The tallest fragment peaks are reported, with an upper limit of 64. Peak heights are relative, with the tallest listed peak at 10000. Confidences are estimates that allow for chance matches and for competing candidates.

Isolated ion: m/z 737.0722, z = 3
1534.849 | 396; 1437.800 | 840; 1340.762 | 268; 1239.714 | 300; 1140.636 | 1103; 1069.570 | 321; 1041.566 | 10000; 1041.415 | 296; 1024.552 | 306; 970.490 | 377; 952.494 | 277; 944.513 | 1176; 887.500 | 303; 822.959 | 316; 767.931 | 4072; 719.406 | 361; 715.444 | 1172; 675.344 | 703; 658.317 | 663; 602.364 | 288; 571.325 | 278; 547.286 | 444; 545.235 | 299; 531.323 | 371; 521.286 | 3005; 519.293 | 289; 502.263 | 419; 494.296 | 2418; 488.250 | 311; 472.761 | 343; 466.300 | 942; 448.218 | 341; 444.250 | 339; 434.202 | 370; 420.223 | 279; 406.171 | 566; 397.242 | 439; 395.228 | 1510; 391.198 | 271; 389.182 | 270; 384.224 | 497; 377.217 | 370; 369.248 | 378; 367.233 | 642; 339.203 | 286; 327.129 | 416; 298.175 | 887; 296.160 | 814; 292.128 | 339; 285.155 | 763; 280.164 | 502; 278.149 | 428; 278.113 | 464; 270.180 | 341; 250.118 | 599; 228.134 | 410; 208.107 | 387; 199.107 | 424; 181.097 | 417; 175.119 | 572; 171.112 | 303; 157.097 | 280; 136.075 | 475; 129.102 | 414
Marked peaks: y1 +R at 175.119, y4 +KVQ(deam) at 531.323, y5 +A at 602.364, y6 +L at 715.444, y8 +GD at 887.500, y8^2 at 444.250, y9 +G at 944.513, y9^2 at 472.761, y10 +P at 1041.566, y10^2 at 521.286, y11 +V at 1140.636, y12 +V at 1239.714, y14 +PT at 1437.800, y14^2 at 719.406, y15 +P at 1534.849, y15^2 at 767.931, b2 +VG at 157.097, b3 +I at 270.180, b4 +N at 384.224, b5 +Y at 547.286, b6 +Q at 675.344, b9 +PPT at 970.490, b10 +V at 1069.570, y16-H2O^2 at 822.959, b6-NH3 at 658.317, b9-H2O at 952.494, a2 at 129.102, a5 at 519.293, int GI at 171.112, int PT-H2O at 181.097, int PT at 199.107, int IN at 228.134, int NY-CO at 250.118, int NY at 278.113, int PPT-H2O at 278.149, int PTV-H2O at 280.164, int GIN at 285.155, int YQ at 292.128, int PPT at 296.160, int PTV at 298.175, int PGGD at 327.129, int YQP at 389.182, int INY at 391.198, int PPTV at 395.228, int PTVV at 397.242, int NYQ at 406.171, int GINY at 448.218, int PPTVV at 494.296, imm Y at 136.075
Best candidate: VGINYQPPTVVPGGDLAKVQ(deam)R [99%]
Modifications: deamidation on Q20; Molecular formula: C99H161N27O30; Precursor mass error: +2.0 ppm; Bonds covered: 15 of 20; Measured neutral mass: 2208.195 Da; Stretches of unproven order: V1-G2, P8-T9, G14-D15, K18-Q20

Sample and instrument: The sample comes from Homo sapiens. Conditions of this sample: clinical group: histologically normal; time: fetal; material: heart; extract: basic reversed-phase peptide fractionation; method: basic reversed-phase fractionation, LTQ Orbitrap Elite; fraction: 12. Protein cleavage by trypsin. Ion dissociation was performed by HCD.